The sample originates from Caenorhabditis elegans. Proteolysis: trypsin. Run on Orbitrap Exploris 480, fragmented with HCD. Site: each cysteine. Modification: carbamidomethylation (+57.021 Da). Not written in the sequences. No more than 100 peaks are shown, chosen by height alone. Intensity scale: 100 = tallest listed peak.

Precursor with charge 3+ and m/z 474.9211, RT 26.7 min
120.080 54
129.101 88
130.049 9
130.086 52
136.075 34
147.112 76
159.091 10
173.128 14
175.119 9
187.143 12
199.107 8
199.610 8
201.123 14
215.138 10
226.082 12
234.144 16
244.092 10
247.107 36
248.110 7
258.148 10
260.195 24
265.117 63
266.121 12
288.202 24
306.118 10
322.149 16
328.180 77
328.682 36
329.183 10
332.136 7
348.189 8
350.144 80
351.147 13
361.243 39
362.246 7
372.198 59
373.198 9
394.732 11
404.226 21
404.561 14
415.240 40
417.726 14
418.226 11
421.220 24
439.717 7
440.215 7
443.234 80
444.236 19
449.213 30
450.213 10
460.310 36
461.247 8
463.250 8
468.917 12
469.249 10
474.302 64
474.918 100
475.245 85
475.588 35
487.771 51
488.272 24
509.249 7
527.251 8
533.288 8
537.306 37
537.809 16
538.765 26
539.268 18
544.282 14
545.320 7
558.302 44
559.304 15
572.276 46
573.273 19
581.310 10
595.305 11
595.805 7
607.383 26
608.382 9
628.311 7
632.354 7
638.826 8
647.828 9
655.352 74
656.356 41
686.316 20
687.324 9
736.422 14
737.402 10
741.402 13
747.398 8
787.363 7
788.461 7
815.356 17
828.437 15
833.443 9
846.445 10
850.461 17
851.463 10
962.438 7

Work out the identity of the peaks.
129.101 → y1-H2O
130.086 → y1-NH3
147.112 → y1
159.091 → immonium W
234.144 → y2
322.149 → a3
332.136 → b3-H2O
350.144 → b3
351.147 → b3 isotope
394.732 → y7²⁺
404.226 → y10³⁺
404.561 → y10³⁺ isotope
421.220 → a4
439.717 → b7²⁺
440.215 → b7²⁺ isotope
449.213 → b4
450.213 → b4 isotope
468.917 → prec-H2O³⁺
469.249 → prec-H2O³⁺ isotope
474.918 → prec³⁺
487.771 → y8²⁺
488.272 → y8²⁺ isotope
537.306 → y9²⁺
537.809 → y9²⁺ isotope
538.765 → b9²⁺
539.268 → b9²⁺ isotope
545.320 → y5
595.305 → b10²⁺
595.805 → b10²⁺ isotope
638.826 → b11²⁺
788.461 → y7

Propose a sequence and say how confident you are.
(pyro)-QTHVWSRPTLSK [90%]
Likely co-fragmented peptide: RTNAENEFVTIK (3+, m/z 474.58): y2 260.195, y3 361.243, b3 372.198, b4 443.234, y4 460.310, b5 572.276, b6 686.316, y6 736.422, b7 815.356, y7 850.461